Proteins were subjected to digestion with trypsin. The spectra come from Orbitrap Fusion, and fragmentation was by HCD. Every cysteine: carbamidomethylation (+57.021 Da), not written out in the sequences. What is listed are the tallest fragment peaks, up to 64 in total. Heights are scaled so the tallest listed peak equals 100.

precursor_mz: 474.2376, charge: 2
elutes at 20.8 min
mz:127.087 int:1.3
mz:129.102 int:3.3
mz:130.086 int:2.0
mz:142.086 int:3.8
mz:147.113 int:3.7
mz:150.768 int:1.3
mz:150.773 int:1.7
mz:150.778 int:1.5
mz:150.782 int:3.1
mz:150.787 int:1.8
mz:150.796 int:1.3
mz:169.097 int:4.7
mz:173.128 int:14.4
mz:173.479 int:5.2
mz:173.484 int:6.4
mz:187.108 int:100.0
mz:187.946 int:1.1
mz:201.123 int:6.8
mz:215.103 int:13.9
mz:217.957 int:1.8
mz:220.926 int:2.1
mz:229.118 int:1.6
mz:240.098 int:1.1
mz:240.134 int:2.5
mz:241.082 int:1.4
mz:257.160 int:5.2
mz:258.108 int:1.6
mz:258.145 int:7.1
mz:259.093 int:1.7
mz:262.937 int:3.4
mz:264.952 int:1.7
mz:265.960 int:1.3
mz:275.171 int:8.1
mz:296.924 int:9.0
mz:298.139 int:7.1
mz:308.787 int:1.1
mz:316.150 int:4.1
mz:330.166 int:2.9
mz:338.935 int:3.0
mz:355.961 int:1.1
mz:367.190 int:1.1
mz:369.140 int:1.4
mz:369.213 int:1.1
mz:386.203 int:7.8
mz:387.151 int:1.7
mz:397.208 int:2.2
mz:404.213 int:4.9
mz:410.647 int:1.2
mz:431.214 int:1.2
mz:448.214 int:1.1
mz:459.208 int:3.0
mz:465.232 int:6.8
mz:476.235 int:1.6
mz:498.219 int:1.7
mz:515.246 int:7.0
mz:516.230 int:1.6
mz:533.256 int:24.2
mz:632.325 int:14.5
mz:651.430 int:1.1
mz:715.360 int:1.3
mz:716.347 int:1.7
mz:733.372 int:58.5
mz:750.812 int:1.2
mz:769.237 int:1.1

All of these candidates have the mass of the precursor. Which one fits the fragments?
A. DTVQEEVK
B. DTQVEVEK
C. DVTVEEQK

Select C (DVTVEEQK). Matched b and y fragment ions: 3 for A, 1 for B and 9 for C.

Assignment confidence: almost certain
Peak identities: 129.102 = y1-H2O, 130.086 = y1-NH3, 147.113 = y1, 173.128 = int VT-CO, 187.108 = a2, 201.123 = int VT, 215.103 = b2, 229.118 = int VE, 240.098 = int EQ-H2O, 241.082 = int EE-H2O, 257.160 = y2-H2O, 258.108 = int EQ, 258.145 = y2-NH3, 259.093 = int EE, 275.171 = y2, 298.139 = b3-H2O, 316.150 = b3, 330.166 = int TVE, 367.190 = y6²⁺, 369.140 = int EEQ-H2O, 386.203 = y3-H2O, 387.151 = int EEQ, 397.208 = b4-H2O, 404.213 = y3, 459.208 = int TVEE, 465.232 = p-H2O²⁺, 515.246 = y4-H2O, 516.230 = y4-NH3, 533.256 = y4, 632.325 = y5, 715.360 = y6-H2O, 716.347 = y6-NH3, 733.372 = y6